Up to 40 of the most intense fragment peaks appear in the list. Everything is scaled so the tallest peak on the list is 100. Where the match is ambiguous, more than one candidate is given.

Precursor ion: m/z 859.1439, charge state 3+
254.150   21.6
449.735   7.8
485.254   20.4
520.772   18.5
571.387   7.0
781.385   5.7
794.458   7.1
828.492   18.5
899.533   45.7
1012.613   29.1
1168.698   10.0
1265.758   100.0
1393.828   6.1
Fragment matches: y13 (1265.758), y9 (899.533), y10 (1012.613), internal PGV (254.150), y8 (828.492), y12 (1168.698), y5 (571.387), y14 (1393.828)
Best hit: VASAATSPAAAAAAAQPGVIAAADVALLR
Est. probability: 90%
Mods: none
Formula: C112H191N33O36
Monoisotopic mass: 2574.4129 Da
Bonds covered: 7 of 28
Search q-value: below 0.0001
Source protein: Phospholipase A-2-activating protein (CHLRE_09g389912v5, A0A2K3DE20)
Location: 620-648
Organism: Chlamydomonas reinhardtii

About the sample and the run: The sample derives from Chlamydomonas reinhardtii. Experimental condition: material: soluble secretome of mating gametes; extract: SDS-PAGE gel slice, tryptic digest. Digestion of the proteins employed trypsin. Spectrometer: Orbitrap Fusion.